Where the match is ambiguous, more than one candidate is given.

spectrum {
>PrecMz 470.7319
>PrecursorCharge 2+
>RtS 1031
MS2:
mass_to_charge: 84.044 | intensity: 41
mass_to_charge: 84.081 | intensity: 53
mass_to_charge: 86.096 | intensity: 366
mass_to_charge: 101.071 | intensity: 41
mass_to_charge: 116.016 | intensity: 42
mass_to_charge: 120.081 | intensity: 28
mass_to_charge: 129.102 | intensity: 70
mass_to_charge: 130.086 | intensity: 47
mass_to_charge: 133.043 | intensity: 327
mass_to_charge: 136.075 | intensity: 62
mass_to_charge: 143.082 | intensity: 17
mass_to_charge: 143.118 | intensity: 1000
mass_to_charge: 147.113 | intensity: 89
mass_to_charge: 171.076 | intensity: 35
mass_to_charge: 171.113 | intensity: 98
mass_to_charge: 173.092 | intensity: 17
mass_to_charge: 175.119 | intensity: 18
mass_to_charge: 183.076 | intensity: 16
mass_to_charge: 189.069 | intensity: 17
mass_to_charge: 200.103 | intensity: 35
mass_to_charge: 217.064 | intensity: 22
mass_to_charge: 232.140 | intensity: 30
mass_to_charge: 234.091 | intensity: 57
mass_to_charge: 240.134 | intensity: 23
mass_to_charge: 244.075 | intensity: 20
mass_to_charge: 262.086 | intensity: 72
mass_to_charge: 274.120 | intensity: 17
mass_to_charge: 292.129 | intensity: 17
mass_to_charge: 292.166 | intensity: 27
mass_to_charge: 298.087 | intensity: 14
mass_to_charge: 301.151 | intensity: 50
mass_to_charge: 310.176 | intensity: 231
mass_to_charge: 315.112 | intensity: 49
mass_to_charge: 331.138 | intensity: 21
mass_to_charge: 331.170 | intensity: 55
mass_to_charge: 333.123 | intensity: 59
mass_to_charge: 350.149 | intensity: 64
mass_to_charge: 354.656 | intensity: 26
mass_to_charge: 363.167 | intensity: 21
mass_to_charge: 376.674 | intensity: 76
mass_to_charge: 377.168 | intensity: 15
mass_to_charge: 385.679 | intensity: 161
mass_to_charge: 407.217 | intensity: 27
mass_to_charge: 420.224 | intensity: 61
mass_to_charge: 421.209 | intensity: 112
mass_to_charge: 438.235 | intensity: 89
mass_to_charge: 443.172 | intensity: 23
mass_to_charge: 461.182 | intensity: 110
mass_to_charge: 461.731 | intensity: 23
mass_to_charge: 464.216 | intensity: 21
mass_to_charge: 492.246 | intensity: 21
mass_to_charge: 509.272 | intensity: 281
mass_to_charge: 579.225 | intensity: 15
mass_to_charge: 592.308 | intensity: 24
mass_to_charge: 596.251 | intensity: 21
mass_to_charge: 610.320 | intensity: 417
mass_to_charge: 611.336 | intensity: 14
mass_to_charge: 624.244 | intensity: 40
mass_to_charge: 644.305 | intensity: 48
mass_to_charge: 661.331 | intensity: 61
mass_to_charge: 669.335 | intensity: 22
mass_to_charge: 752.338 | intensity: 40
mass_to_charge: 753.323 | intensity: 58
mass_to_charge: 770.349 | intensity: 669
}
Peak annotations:
| m/z | ion |
|---|---|
| 84.044 | immonium Q-NH3 |
| 84.081 | immonium K-NH3 |
| 86.096 | immonium L/I |
| 101.071 | immonium Q |
| 129.102 | y1-H2O |
| 130.086 | y1-NH3 |
| 133.043 | immonium C(cam) |
| 136.075 | immonium Y |
| 143.118 | a2 |
| 147.113 | y1 |
| 171.113 | b2 |
| 173.092 | int. TA |
| 200.103 | int. AQ |
| 234.091 | int. C[Carbamidomethyl]T-CO |
| 244.075 | int. C[Carbamidomethyl]T-H2O |
| 262.086 | int. C[Carbamidomethyl]T |
| 274.120 | int. LC[Carbamidomethyl] |
| 292.129 | int. QY |
| 292.166 | y2-H2O |
| 301.151 | int. TAQ |
| 310.176 | y2 |
| 315.112 | int. C[Carbamidomethyl]TA-H2O |
| 333.123 | int. C[Carbamidomethyl]TA |
| 363.167 | int. AQY |
| 376.674 | y6-H2O 2+ |
| 377.168 | y6-NH3 2+ |
| 385.679 | y6 2+ |
| 420.224 | y3-H2O |
| 421.209 | y3-NH3 |
| 438.235 | y3 |
| 461.182 | int. C[Carbamidomethyl]TAQ |
| 461.731 | p-H2O 2+ |
| 464.216 | int. TAQY |
| 492.246 | y4-NH3 |
| 509.272 | y4 |
| 592.308 | y5-H2O |
| 610.320 | y5 |
| 752.338 | y6-H2O |
| 753.323 | y6-NH3 |
| 770.349 | y6 |
Suggested sequence: GLC[Carbamidomethyl]TAQYK
Assignment confidence: 99%
Formula: C40H65N11O13S; Monoisotopic mass: 939.4484 Da; Precursor mass error: +0.9 ppm; From protein: Outer envelope pore protein 37, chloroplastic (OEP37, Q4LDF9); Protein positions: 196-203; Measured neutral mass: 939.449 Da; Order taken from the database: G1-L2

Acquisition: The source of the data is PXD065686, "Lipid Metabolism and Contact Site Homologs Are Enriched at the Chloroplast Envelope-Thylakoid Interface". The sample under study is from Lathyrus oleraceus. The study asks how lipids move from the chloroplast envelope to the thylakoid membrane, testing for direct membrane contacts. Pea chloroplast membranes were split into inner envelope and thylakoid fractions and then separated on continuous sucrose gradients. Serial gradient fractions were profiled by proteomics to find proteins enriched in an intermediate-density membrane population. Experimental condition: material: chloroplast membrane fraction; extract: sucrose gradient membrane fraction, in-gel tryptic digest. Proteins were proteolysed with trypsin. Recorded on Orbitrap Eclipse.